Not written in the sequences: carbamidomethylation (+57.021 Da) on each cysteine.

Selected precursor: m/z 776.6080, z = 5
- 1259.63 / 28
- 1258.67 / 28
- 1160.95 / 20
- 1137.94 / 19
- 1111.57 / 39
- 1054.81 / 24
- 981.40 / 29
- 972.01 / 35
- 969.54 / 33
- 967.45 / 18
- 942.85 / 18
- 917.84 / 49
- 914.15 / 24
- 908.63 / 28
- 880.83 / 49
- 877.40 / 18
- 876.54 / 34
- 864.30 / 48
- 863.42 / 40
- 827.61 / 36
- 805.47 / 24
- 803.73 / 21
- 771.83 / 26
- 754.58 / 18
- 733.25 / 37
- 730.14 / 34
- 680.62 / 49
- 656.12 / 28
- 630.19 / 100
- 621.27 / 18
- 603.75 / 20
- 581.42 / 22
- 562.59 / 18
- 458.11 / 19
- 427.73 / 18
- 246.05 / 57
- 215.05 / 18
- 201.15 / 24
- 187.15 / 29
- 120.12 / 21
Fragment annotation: 246.05 is y2, 805.47 is y8, 581.42 is y11²⁺, 1258.67 is y12, 630.19 is y12²⁺, 680.62 is y13²⁺, 730.14 is y14²⁺, 733.25 is y21³⁺, 876.54 is y25³⁺, 215.05 is b2, 981.40 is b9, 969.54 is b18²⁺, 1111.57 is b21²⁺, 1160.95 is b22²⁺, 187.15 is a2, 914.15 is y18-H2O²⁺ or y26³⁺, 120.12 is immonium F
Hits:
  LTFVNGHLVASLSDLDRVPEGVTVTPLNEAMGKGDAR (probable, 90%)
Mods: none
Elemental formula: C168H276N48O55S
Theoretical neutral mass: 3877.9996 Da
Explained intensity: 49%
Bond coverage: 13 of 36
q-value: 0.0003

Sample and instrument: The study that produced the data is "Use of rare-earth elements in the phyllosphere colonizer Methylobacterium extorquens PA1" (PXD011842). Material from Methylorubrum extorquens PA1 was analysed. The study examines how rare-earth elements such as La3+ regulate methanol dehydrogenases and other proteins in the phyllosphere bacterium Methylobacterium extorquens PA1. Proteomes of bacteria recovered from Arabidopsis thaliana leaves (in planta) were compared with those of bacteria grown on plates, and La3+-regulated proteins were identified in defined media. Sample details: strain: PA1; material: bacterial cells. Cleavage enzyme: trypsin. MS instrument: Orbitrap Fusion | fragmentation: HCD. Fragment masses are of low resolution, good to about 0.5 m/z.